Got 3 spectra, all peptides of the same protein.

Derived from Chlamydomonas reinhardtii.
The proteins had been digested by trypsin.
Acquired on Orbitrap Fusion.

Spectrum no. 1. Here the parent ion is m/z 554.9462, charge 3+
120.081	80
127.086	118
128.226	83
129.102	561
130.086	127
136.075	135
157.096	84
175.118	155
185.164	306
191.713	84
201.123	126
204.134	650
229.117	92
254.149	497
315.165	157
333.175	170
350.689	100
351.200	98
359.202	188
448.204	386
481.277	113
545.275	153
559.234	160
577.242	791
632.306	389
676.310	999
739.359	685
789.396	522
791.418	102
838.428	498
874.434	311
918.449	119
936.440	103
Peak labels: {"y2 +GK": 204.134, "y3 +E": 333.175, "y4 +D": 448.204, "y5 +E": 577.242, "y6 +V": 676.310, "y7 +I": 789.396, "y8 +E": 918.449, "b5": 632.306, "b7 +IE": 874.434, "y1-H2O": 129.102, "y1-NH3": 130.086, "y3-H2O": 315.165, "y5-H2O": 559.234, "internal VE-CO": 201.123, "internal VE": 229.117}
Call: LKEM[Oxidation]NIEIVEDEGK, very high, 99%

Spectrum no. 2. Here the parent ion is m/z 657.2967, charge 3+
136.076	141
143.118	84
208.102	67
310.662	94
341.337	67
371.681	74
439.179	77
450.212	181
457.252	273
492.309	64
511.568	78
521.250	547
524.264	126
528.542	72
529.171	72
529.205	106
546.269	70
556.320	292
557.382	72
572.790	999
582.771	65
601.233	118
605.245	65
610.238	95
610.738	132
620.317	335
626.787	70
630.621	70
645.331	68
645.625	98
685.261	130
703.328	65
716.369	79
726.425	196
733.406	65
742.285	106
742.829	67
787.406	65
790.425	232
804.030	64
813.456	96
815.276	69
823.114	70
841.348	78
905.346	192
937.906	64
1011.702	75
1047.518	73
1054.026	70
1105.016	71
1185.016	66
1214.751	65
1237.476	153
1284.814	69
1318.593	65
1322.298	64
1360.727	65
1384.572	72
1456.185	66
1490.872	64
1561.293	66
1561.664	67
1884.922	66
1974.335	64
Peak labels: {"y3 +QM[Oxidation]R": 450.212, "y4 +A": 521.250, "y5 +V": 620.317, "y5 2+": 310.662, "y6 +L": 733.406, "y7 +G": 790.425, "b4": 529.171, "b6 +GV": 685.261, "b7 +G": 742.285, "b8 +Y": 905.346, "b12": 1237.476, "y4-CH4SO": 457.252, "y5-CH4SO": 556.320, "y6-NH3": 716.369, "y7-CH4SO": 726.425, "y8-CH4SO": 813.456, "y10-H2O": 1047.518, "y10-H2O 2+": 524.264, "b8-CH4SO": 841.348, "b12-H2O 2+": 610.238, "internal YSTS": 439.179, "imm(Y)": 136.076, "b12-H2O 2+ iso1": 610.738}
Call: M[Oxidation]DEHGVGYSTSGLVAQM[Oxidation]R, very high, 99%

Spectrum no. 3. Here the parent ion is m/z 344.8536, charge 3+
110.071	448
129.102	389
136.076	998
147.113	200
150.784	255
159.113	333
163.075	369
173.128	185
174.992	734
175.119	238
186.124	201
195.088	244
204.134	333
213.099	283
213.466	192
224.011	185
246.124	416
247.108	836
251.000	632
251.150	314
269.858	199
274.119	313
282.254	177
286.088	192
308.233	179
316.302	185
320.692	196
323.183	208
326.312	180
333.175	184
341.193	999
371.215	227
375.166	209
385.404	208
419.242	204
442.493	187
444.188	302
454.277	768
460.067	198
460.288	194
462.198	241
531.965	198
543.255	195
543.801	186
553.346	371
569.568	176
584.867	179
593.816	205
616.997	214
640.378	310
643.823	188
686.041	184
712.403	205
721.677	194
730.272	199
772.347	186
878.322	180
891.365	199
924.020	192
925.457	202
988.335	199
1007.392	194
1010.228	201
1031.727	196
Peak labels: {"y1 +K": 147.113, "y2 +G": 204.134, "y3 +H": 341.193, "y4 +I": 454.277, "y5 +V": 553.346, "y6 +S": 640.378, "y6 2+": 320.692, "y7 2+ +T": 371.215, "y1-H2O": 129.102, "y2-H2O": 186.124, "y3-H2O": 323.183, "b2-H2O": 274.119, "b3-H2O": 375.166, "b4-H2O": 462.198, "imm(H)": 110.071, "imm(Y)": 136.076}
Call: QYTSVIHGK, very high, 99%

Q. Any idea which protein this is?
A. 4-hydroxy-3-methylbut-2-enyl diphosphate reductase (CHLRE_08g372950v5, A8JEV9).

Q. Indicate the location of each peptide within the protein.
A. MDEHGVGYSTSGLVAQMR (71-88), LKEMNIEIVEDEGK (148-161), QYTSVIHGK (218-226).

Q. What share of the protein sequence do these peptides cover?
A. They cover 9% of the protein, 41 of its 465 residues.